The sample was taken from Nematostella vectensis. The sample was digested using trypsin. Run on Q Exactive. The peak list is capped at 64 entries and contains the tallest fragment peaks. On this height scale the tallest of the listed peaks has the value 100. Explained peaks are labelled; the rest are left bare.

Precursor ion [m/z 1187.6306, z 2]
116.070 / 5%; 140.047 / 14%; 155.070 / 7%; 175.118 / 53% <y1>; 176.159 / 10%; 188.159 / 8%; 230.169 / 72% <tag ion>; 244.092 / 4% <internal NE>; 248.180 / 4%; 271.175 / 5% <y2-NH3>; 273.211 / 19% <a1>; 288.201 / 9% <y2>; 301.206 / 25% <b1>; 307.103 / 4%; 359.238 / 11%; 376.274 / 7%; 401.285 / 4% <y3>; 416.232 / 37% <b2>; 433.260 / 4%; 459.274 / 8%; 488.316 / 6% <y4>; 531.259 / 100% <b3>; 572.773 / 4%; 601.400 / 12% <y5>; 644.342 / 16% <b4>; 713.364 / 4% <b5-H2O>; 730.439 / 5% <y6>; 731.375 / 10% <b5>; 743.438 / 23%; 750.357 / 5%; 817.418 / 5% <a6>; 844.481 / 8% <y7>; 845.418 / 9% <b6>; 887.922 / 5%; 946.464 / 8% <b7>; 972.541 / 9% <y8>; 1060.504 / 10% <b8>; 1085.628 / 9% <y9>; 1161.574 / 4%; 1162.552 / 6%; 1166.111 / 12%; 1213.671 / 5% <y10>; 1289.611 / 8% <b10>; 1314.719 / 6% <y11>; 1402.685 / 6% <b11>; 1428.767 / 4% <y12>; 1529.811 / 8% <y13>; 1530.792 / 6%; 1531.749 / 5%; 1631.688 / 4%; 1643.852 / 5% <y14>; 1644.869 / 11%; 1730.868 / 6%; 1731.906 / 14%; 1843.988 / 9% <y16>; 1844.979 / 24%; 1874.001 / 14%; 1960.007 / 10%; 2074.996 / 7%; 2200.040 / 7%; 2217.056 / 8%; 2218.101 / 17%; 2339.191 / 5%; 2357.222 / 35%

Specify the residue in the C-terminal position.
Residue: arginine (R).

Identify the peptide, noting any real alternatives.
* [TMT6plex]-ADDLSNTNTQLQNEISLLR - 90%

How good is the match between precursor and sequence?
The mass error is +5.4 ppm, as the calculated m/z is 1187.6242.

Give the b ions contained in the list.
b1, b2, b3, b4, b5, b6, b7, b8, b10 and b11.

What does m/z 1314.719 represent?
m/z 1314.719: y11, the last 11 residues (TQLQNEISLLR), charge 1+.

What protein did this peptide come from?
BZIP domain-containing protein (NEMVEDRAFT_v1g34679, A7S1A3), residues 180 to 198 (other genes whose proteins hold it: 1).